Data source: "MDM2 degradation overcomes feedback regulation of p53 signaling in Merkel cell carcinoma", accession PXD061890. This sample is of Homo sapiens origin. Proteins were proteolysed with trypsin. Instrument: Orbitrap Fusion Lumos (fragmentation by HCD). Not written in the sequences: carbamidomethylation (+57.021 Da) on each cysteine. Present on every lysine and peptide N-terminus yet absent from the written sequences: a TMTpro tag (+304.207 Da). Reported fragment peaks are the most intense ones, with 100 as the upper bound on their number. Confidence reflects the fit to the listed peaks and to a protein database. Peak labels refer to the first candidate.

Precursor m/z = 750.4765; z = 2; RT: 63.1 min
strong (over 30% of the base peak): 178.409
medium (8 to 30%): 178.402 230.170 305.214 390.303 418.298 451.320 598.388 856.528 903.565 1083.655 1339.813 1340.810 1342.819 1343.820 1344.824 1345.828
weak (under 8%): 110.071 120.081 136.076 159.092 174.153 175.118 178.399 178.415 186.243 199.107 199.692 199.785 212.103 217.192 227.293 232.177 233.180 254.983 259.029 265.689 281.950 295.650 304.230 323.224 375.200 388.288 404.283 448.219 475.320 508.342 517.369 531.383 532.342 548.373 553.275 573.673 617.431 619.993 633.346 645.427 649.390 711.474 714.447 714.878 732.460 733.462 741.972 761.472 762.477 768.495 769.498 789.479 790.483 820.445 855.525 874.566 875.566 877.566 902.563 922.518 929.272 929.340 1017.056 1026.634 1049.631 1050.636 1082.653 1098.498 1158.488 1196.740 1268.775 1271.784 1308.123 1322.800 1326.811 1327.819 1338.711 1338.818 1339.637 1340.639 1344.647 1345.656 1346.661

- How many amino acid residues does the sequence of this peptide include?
  The peptide has 9 residues.

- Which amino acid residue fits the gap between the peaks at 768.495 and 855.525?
  Here the gap is 87.030, a match for serine (S) with its residue mass of 87.032.

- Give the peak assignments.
  418.298: b1, 451.320: y1, 305.214: whole tag, 598.388: y2, 390.303: a1, 1082.653: y8, 645.427: b4, 532.342: b3, 902.563: b7, 855.525: y5, 617.431: a4, 768.495: y4, 1049.631: b8, 789.479: b6, 475.320: b2, 120.081: immonium F, 732.460: b5, 874.566: a7, 714.447: b5-H2O, 711.474: y3

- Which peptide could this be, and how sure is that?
  IGGISGIFK (99%)

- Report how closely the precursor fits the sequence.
  The error is +1.1 ppm relative to the theoretical m/z of 750.4757.